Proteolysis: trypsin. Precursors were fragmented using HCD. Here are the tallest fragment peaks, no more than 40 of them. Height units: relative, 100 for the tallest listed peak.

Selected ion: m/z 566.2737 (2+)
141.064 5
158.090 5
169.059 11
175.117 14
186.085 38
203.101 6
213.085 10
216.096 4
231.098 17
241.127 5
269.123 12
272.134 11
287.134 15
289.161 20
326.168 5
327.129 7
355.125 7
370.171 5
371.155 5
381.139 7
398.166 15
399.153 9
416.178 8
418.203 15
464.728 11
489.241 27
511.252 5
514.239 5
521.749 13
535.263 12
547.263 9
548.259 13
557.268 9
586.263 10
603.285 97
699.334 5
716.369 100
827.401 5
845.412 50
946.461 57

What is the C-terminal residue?
R (arginine).

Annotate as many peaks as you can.
- y1, 175.117
- y2, 289.161
- y3, 418.203
- y4, 489.241
- y5, 603.285
- y6, 716.369
- y7, 845.412
- y8, 946.461
- b2, 186.085
- b3, 287.134
- b4, 416.178
- y2-NH3, 272.134
- y5-NH3, 586.263
- y6-NH3, 699.334
- y7-H2O, 827.401
- y8-H2O++, 464.728
- y9-H2O++, 521.749
- b2-NH3, 169.059
- b3-H2O, 269.123
- b4-H2O, 398.166
- b4-NH3, 399.153
- b5-H2O, 511.252
- a2, 158.090
- precursor-H2O++, 557.268
- internal-TE-CO, 203.101
- internal-TE-H2O, 213.085
- internal-NT, 216.096
- internal-TE, 231.098

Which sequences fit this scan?
1. ANTEINAENR (prob. 99%)